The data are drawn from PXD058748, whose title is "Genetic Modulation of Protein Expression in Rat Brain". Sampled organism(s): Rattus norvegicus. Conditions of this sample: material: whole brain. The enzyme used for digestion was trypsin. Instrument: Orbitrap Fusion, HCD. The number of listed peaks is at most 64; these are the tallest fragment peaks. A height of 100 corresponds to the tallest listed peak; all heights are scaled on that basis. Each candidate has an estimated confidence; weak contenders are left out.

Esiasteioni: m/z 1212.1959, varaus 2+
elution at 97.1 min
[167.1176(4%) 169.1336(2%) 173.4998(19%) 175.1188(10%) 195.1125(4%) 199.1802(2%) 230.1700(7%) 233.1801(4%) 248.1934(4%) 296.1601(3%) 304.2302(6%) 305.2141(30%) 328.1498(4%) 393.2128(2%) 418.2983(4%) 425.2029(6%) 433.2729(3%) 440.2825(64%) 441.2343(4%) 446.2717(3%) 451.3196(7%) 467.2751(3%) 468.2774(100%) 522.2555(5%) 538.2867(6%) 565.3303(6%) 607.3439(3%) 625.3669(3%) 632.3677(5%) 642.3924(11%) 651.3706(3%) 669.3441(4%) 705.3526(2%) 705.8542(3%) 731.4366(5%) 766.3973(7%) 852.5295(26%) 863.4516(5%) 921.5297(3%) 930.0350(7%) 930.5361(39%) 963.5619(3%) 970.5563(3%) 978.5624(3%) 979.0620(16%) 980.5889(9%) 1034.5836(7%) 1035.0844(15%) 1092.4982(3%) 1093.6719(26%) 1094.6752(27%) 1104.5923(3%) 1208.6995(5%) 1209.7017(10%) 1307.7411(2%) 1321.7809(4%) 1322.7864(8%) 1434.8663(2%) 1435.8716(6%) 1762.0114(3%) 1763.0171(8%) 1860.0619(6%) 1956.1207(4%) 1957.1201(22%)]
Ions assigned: 175.1188 y(1) +R | 446.2717 y(4) +SAL | 642.3924 y(6) +PV | 852.5295 y(8) +PL | 980.5889 y(9) +Q | 1093.6719 y(10) +L | 1208.6995 y(11) +D | 1321.7809 y(12) +L | 1434.8663 y(13) +L | 1762.0114 y(16) +PTE | 930.0350 y(17)(2+) +P | 1956.1207 y(18) +P | 978.5624 y(18)(2+) | 468.2774 b(1) +[TMTpro]-Y | 565.3303 b(2) +P | 625.3669 y(6)-17 | 963.5619 y(9)-17 | 921.5297 y(17)-17(2+) | 440.2825 a(1) | 167.1176 int. PP-28 | 195.1125 int. PP | 296.1601 int. PPT | 328.1498 int. PTE | 393.2128 int. PPPT | 425.2029 int. PPTE | 441.2343 int. PTEL | 522.2555 int. PPPTE | 538.2867 int. PPTEL | 651.3706 int. PPTELL | 669.3441 int. PTELLD | 305.2141 tag ion | 1094.6752 y(10) 13C
Peptide: [TMTpro]-YPPPTELLDLQPLPVSALR (prob. 0.99)
Formula: C107[13C]7H184N24[15N]2O31 | Error: -1.0 ppm | Intensity explained: 62% | Bonds covered: 12 of 18 | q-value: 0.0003 | From protein: U5 small nuclear ribonucleoprotein 200 kDa helicase (Snrnp200, F1LNJ2) | Residues: 1298-1316 | Taxon: Rattus norvegicus | Order taken from the database: P4-E6, P12-L13, P14-V15, S16-L18